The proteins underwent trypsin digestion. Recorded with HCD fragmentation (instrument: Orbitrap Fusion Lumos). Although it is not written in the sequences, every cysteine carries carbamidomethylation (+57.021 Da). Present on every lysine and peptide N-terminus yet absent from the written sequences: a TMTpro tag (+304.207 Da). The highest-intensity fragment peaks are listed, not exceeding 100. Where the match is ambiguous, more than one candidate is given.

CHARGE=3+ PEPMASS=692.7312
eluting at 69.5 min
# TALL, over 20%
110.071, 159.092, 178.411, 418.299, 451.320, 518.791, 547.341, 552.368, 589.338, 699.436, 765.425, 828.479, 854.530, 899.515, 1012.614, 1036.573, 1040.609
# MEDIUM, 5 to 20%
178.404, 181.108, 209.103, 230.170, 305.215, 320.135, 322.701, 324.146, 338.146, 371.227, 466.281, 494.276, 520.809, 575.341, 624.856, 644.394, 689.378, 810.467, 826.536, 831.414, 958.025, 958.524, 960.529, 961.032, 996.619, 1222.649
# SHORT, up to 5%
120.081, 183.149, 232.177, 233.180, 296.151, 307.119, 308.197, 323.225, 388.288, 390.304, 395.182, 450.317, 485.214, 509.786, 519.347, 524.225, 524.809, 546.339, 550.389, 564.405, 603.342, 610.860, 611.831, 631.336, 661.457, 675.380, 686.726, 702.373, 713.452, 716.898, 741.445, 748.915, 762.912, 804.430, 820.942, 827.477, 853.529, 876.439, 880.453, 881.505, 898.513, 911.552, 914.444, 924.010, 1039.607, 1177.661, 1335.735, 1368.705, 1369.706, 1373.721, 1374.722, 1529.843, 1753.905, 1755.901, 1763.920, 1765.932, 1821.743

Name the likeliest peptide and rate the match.
LEPPLWHAEFTK, 0.99

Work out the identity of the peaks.
immonium H = 110.071 | immonium F = 120.081 | immonium W = 159.092 | internal HA-CO = 181.108 | internal HA = 209.103 | internal WH-CO = 296.151 | whole tag = 305.215 | internal PPL = 308.197 | internal HAE-H2O = 320.135 | internal WH = 324.146 | internal HAE = 338.146 | a1 = 390.304 | internal WHA = 395.182 | b1 = 418.299 | y1 = 451.320 | internal HAEF = 485.214 | internal PPLW = 494.276 | y6-H2O^2+ = 509.786 | y6^2+ = 518.791 | a2 = 519.347 | internal WHAE = 524.225 | b2 = 547.341 | y2 = 552.368 | b7^2+ = 589.338 | y7^2+ = 611.831 | b8^2+ = 624.856 | internal PPLWH = 631.336 | b3 = 644.394 | precursor-H2O^3+ = 686.726 | b9^2+ = 689.378 | y3 = 699.436 | internal PPLWHA = 702.373 | a4 = 713.452 | y9^2+ = 716.898 | b4 = 741.445 | b10^2+ = 762.912 | y10^2+ = 765.425 | b11-H2O^2+ = 804.430 | y4-H2O = 810.467 | y11-H2O^2+ = 820.942 | a5 = 826.536 | y4 = 828.479 | b5 = 854.530 | y5-H2O = 881.505 | y5 = 899.515 | a6 = 1012.614 | y6 = 1036.573 | b6 = 1040.609 | b7 = 1177.661 | y7 = 1222.649 | y8 = 1335.735 | y10 = 1529.843